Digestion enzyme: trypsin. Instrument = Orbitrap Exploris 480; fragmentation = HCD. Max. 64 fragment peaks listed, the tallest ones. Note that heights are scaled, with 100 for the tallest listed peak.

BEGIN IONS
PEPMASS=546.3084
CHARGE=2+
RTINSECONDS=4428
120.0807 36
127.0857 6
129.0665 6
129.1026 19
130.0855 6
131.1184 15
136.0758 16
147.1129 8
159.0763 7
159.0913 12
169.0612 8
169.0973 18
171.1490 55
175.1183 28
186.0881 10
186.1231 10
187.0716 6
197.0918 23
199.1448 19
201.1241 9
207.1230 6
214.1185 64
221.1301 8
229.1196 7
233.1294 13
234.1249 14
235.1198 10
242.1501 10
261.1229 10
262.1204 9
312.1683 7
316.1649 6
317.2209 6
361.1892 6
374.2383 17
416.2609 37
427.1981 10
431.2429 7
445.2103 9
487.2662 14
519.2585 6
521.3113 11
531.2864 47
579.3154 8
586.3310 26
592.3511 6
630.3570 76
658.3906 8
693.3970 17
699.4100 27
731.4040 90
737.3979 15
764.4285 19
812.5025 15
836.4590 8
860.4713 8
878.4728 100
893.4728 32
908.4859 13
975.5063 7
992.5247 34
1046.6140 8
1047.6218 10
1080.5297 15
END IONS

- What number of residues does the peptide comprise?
  Length: 11 residues.

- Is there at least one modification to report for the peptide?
  None to report.

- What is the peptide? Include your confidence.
  VVEATAFGLGK, secure, 99%

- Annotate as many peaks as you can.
  147.1129 → y1 +K
317.2209 → y3 +LG
374.2383 → y4 +G
521.3113 → y5 +F
592.3511 → y6 +A
693.3970 → y7 +T
764.4285 → y8 +A
893.4728 → y9 +E
992.5247 → y10 +V
199.1448 → b2 +VV
129.1026 → y1-H2O
130.0855 → y1-NH3
186.1231 → y2-H2O
975.5063 → y10-NH3
171.1490 → a2
120.0807 → Imm-F
Probably mixed in: LQM[Oxidation]EAPHIIVGTPGR (3+, m/z 545.63): y1 175.1183, b2 242.1501, y5 487.2662, y6 586.3310, y8 812.5025, y10 1046.6140